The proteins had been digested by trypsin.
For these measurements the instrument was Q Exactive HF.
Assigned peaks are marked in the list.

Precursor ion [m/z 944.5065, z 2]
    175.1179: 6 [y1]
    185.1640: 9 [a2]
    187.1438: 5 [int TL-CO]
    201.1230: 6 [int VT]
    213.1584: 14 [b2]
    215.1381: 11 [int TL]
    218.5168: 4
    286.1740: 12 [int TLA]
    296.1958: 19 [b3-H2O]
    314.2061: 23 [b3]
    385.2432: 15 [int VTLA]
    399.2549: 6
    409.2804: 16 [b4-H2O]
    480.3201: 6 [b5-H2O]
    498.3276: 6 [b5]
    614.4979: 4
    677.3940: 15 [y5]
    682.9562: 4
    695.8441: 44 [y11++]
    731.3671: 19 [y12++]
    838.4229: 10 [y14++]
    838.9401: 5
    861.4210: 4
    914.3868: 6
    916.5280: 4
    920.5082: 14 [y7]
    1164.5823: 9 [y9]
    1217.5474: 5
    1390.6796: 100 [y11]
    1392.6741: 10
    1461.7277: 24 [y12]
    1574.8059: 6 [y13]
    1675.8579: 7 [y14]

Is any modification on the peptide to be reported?
No modifications to list.

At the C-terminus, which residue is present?
R (arginine).

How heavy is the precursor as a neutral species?
The calculation (m/z − 1.00728) × 2 returns 1886.998 Da.

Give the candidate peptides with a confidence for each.
IVTLAPEEDKDFELIR
Certainty: high, 99%

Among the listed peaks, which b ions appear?
b2, b3 and b5.

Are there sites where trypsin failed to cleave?
1; cleavage was missed after K10.

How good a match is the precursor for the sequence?
With a calculated m/z of 944.5067, the error comes to -0.3 ppm.